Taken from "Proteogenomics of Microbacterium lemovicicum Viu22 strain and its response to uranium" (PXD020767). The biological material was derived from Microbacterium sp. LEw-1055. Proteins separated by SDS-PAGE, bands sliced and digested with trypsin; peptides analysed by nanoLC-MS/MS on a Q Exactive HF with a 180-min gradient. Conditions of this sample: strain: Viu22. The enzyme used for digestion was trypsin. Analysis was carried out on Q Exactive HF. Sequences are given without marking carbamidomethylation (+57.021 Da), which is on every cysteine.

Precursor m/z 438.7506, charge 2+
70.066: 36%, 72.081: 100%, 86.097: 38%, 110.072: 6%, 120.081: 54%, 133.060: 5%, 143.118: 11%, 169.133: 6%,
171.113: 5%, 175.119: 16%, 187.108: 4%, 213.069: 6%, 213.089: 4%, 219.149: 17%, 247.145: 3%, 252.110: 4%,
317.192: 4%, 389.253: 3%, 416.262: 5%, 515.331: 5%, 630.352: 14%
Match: VFDVVAAR (99%)
Modified residues: none; Precursor error: +0.2 ppm; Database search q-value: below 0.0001
Assigned peaks: 72.081 = immonium V | 120.081 = immonium F | 143.118 = internal VA-CO | 171.113 = internal VA | 175.119 = y1 | 219.149 = a2 | 247.145 = b2 | 317.192 = y3 | 416.262 = y4 | 515.331 = y5 | 630.352 = y6